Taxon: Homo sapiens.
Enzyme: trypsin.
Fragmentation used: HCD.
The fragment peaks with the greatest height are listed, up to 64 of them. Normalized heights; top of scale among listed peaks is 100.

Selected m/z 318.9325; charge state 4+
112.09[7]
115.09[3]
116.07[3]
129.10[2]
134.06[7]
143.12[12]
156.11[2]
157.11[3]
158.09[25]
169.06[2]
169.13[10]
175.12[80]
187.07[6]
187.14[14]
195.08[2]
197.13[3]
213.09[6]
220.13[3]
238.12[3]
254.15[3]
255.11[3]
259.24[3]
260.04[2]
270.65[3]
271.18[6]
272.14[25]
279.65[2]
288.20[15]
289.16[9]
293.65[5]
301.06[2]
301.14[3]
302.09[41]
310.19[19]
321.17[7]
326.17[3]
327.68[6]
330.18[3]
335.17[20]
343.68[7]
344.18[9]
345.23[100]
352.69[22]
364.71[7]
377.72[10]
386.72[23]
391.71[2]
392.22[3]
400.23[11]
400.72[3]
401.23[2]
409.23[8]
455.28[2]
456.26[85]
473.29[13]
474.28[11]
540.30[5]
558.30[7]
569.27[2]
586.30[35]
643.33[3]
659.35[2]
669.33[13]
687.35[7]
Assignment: RDKGETIQGLR
Certainty: 0.99
Modified residues: none
Mass error: +4.9 ppm
Bond coverage: 8 of 10
Source protein: Translation initiation factor eIF2B subunit alpha (EIF2B1, Q14232)
Location: 36-46
Species: Homo sapiens
Fragment annotation:
112.09[7] imm R-NH3
115.09[3] ?
116.07[3] ?
129.10[2] ?
134.06[7] ?
143.12[12] ?
156.11[2] ?
157.11[3] y1-H2O
158.09[25] y1-NH3
169.06[2] internal GE-H2O
169.13[10] ?
175.12[80] y1
187.07[6] internal GE
187.14[14] ?
195.08[2] ?
197.13[3] ?
213.09[6] ?
220.13[3] b4-H2O^2
238.12[3] ?
254.15[3] ?
255.11[3] b2-NH3
259.24[3] ?
260.04[2] ?
270.65[3] ?
271.18[6] y2-NH3
272.14[25] b2
279.65[2] ?
288.20[15] y2
289.16[9] ?
293.65[5] b5^2
301.06[2] ?
301.14[3] ?
302.09[41] ?
310.19[19] ?
321.17[7] ?
326.17[3] ?
327.68[6] ?
330.18[3] ?
335.17[20] b6-H2O^2
343.68[7] ?
344.18[9] b6^2
345.23[100] y3
352.69[22] ?
364.71[7] ?
377.72[10] ?
386.72[23] ?
391.71[2] b7-H2O^2
392.22[3] ?
400.23[11] b3
400.72[3] b7^2
401.23[2] ?
409.23[8] ?
455.28[2] y4-H2O
456.26[85] y4-NH3
473.29[13] y4
474.28[11] ?
540.30[5] ?
558.30[7] a5
569.27[2] b5-NH3
586.30[35] b5
643.33[3] ?
659.35[2] a6
669.33[13] b6-H2O
687.35[7] b6